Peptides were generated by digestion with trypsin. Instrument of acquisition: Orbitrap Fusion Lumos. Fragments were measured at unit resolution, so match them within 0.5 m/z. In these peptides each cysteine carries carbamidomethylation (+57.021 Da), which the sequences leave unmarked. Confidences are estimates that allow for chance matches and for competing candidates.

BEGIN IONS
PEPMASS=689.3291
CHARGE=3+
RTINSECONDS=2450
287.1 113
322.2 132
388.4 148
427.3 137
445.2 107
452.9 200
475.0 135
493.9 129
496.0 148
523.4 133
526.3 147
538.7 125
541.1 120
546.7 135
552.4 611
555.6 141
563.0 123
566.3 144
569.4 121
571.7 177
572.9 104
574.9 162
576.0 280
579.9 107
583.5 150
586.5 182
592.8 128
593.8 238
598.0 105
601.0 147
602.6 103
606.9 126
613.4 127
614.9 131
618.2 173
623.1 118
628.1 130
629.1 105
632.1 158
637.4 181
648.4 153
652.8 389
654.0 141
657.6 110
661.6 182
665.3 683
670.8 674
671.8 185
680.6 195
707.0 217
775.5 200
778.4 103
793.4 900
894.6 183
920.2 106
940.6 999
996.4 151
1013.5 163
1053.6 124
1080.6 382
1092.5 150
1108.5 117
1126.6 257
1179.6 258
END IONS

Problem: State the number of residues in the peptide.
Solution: A total of 18 residues.

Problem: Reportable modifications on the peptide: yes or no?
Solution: None to report.

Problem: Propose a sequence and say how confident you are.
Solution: DNGWQSGPGNLFQITEFR (confidence 99%)

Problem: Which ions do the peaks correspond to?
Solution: b3 (287.1), y2 (322.2), a4 (445.2), y4 (552.4), b12²⁺ (637.4), y5-NH3 (648.4), y11²⁺ (661.6), y5 (665.3), y6-H2O (775.5), y6 (793.4), y7 (940.6), b10 (1013.5), y8 (1053.6), b11-H2O (1108.5), b11 (1126.6)

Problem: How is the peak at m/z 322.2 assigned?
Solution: That's y2 at m/z 322.2, in other words the last 2 residues (FR), charge 1+.

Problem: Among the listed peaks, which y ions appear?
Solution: y2, y4, y5, y6, y7, y8 and y11.

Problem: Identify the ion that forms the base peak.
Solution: Peak at m/z 940.6, assigned y7: the last 7 residues (FQITEFR), charge 1+.